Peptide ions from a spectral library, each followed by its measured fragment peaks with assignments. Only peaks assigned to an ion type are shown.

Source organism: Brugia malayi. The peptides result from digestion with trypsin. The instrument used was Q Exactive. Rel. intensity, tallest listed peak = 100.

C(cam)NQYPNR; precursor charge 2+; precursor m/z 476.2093
(101.071, 15) [immonium Q] (112.087, 9) [immonium R-NH3] (133.043, 41) [a1]
(136.075, 13) [immonium Y] (158.092, 11) [y1-NH3] (175.118, 44) [y1]
(212.102, 9) [PN internal] (258.053, 24) [b2-NH3] (272.135, 13) [y2-NH3]
(275.080, 24) [b2] (289.161, 9) [y2] (369.187, 20) [y3-NH3]
(386.111, 14) [b3-NH3] (386.213, 100) [y3] (403.137, 18) [b3]
(467.696, 10) [precursor-NH3(2+)] (549.276, 47) [y4] (660.306, 10) [y5-NH3]
(677.333, 34) [y5] (791.376, 14) [y6]
Confidence: 99%

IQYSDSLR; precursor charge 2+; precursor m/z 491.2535
(101.071, 2) [immonium Q] (136.075, 13) [immonium Y] (158.091, 4) [y1-NH3]
(173.127, 5) [SL-CO internal] (175.118, 17) [y1] (201.122, 3) [SL internal]
(203.065, 3) [SD internal] (214.153, 3) [a2] (223.106, 2) [YS-CO internal]
(225.122, 13) [b2-NH3] (242.148, 32) [b2] (251.100, 2) [YS internal]
(271.174, 3) [y2-NH3] (272.085, 2) [SDS-H2O internal] (288.201, 3) [y2]
(290.096, 3) [SDS internal] (358.206, 2) [y3-NH3] (366.127, 2) [YSD internal]
(375.232, 25) [y3] (405.210, 2) [b3] (425.703, 15) [y7-H2O(2+)]
(434.708, 3) [y7(2+)] (453.158, 2) [YSDS internal] (482.737, 2) [precursor-NH3(2+)]
(577.289, 25) [y5] (722.341, 3) [y6-H2O] (723.327, 2) [y6-NH3]
(740.351, 100) [y6] (850.398, 2) [y7-H2O] (851.382, 15) [y7-NH3]
(868.409, 14) [y7]
Confidence: 99%

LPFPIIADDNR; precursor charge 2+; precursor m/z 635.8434
(120.081, 63) [immonium F] (158.092, 7) [y1-NH3] (175.119, 23) [y1]
(183.149, 100) [a2] (211.144, 87) [b2] (217.134, 53) [PF-CO internal]
(245.128, 27) [PF internal] (272.135, 13) [y2-NH3] (289.161, 65) [y2]
(324.228, 6) [PII internal] (358.212, 19) [b3] (404.188, 23) [y3]
(457.240, 17) [y8(2+)] (519.215, 8) [y4] (579.301, 5) [y10(2+)]
(590.252, 26) [y5] (703.335, 30) [y6] (816.420, 13) [y7]
(913.473, 56) [y8] (1060.536, 11) [y9]
Confidence: 99%

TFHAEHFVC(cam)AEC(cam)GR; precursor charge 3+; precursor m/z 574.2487
(102.055, 9) [immonium E] (110.071, 91) [immonium H] (120.081, 100) [immonium F]
(133.043, 14) [immonium C(cam)] (158.092, 6) [y1-NH3] (175.118, 14) [y1]
(209.102, 14) [HA internal] (221.128, 35) [a2] (232.074, 8) [C(cam)A internal]
(285.134, 9) [FH internal] (320.134, 13) [HAE-H2O internal] (338.145, 16) [HAE internal]
(361.117, 8) [C(cam)AE internal] (362.163, 10) [b6(2+)] (375.143, 7) [y3-NH3]
(386.180, 14) [b3] (392.169, 10) [y3] (435.697, 16) [b7(2+)]
(475.204, 8) [HAEH internal] (491.542, 23) [y12(3+)] (521.212, 12) [y4]
(568.242, 11) [y9(2+)] (586.260, 6) [b5] (592.248, 20) [y5]
(668.277, 11) [y11(2+)] (695.319, 7) [a6] (723.318, 13) [b6]
(736.809, 21) [y12(2+)] (752.278, 49) [y6] (851.348, 19) [y7]
(998.415, 15) [y8]
Confidence: 99%